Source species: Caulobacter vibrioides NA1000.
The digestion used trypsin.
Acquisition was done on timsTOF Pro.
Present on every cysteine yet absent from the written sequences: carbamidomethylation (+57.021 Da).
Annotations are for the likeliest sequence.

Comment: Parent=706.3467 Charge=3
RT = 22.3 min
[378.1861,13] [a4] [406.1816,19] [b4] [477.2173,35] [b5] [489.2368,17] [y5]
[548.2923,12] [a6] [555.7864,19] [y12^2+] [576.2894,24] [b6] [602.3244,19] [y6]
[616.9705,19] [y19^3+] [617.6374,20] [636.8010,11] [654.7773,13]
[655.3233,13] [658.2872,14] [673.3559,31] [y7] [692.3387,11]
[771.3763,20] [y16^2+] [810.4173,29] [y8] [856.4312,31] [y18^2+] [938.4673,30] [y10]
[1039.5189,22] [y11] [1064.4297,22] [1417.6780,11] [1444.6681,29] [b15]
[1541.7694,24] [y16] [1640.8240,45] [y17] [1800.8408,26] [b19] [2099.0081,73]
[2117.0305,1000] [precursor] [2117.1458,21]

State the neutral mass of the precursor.
2116.018 Da, calculated as (m/z − 1.00728) × 3.

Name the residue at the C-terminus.
Arginine, R.

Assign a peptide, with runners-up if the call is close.
GPNHAVVTACATGAHAIGDAAR
Confidence: secure, 99%